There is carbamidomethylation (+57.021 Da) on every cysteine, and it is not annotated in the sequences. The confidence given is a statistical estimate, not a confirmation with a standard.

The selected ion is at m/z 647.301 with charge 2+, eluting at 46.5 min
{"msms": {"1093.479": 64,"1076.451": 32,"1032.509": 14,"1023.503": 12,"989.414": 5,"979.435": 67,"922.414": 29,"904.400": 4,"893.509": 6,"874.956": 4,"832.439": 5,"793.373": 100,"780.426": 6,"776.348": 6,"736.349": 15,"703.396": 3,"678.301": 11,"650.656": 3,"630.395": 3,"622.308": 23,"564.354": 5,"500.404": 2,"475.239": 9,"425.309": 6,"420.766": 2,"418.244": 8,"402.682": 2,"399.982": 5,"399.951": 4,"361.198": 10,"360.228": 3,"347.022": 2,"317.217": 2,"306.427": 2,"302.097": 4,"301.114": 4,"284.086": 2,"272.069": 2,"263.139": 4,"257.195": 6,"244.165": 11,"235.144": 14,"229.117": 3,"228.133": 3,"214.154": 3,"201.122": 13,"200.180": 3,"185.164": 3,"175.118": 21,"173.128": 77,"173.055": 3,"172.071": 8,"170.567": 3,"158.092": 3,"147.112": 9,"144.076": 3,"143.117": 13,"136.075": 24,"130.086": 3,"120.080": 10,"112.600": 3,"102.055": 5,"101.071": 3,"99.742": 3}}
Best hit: SLNGEGNFNWR
Assignment confidence: secure
PTMs: none | Theoretical neutral mass: 1292.5898 Da | Bonds covered: 9 of 10 | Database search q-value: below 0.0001
Explained peaks:
- y1 +R, 175.12
- y2 +W, 361.20
- y3 +N, 475.24
- y4 +F, 622.31
- y5 +N, 736.35
- y6 +G, 793.37
- y7 +E, 922.41
- y8 +G, 979.44
- y9 +N, 1093.48
- b2 +SL, 201.12
- y1-NH3, 158.09
- y6-NH3, 776.35
- y7-H2O, 904.40
- y9-NH3, 1076.45
- a2, 173.13
- NG-CO internal, 144.08
- NG internal, 172.07
- LN internal, 228.13
- NGE internal, 301.11
- E immonium, 102.06
- F immonium, 120.08

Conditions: The sample was prepared from Schistosoma mansoni. The protein sample was treated with trypsin for digestion. Mass spectrometer: Q Exactive HF.